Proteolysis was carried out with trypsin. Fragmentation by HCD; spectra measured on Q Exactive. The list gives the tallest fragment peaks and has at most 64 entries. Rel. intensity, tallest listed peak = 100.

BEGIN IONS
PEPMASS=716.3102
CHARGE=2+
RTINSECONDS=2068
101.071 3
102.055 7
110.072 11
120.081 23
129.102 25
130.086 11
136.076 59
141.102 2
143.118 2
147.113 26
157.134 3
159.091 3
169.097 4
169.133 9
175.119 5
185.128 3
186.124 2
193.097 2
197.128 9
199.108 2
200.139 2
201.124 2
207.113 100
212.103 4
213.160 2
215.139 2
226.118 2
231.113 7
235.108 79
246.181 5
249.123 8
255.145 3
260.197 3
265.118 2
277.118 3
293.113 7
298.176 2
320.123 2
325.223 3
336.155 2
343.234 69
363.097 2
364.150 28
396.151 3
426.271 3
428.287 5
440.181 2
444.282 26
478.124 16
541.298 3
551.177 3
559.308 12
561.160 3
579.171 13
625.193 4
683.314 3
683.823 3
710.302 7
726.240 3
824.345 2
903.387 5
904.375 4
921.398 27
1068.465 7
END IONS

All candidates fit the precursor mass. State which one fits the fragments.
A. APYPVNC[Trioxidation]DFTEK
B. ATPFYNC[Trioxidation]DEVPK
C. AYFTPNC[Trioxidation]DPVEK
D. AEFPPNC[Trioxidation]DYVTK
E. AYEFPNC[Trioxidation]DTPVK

E (AYEFPNC[Trioxidation]DTPVK). The b and y ions that match come to 2 for A, 2 for B, 2 for C, 1 for D and 11 for E.

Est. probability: 0.90
Annotation:
m/z 207.113: a2
m/z 235.108: b2
m/z 343.234: y3
m/z 136.076: imm Y
m/z 364.150: b3
m/z 921.398: y8
m/z 147.113: y1
m/z 444.282: y4
m/z 129.102: y1-H2O
m/z 120.081: imm F
m/z 478.124: int PNC[Trioxidation]D
m/z 579.171: int PNC[Trioxidation]DT
m/z 559.308: y5
m/z 130.086: y1-NH3
m/z 169.133: int PV-CO
m/z 197.128: int PV
m/z 249.123: int EF-CO
m/z 293.113: int YE
m/z 710.302: y6
m/z 1068.465: y9
m/z 102.055: imm E
m/z 903.387: y8-H2O
m/z 246.181: y2
m/z 212.103: int PN
m/z 904.375: y8-NH3
m/z 277.118: int EF
m/z 426.271: y4-H2O
m/z 541.298: y5-H2O
m/z 325.223: y3-H2O
m/z 265.118: int YE-CO
m/z 336.155: a3
m/z 824.345: y7
m/z 199.108: int TP
m/z 440.181: int YEF
m/z 363.097: int PNC[Trioxidation]
m/z 298.176: int TPV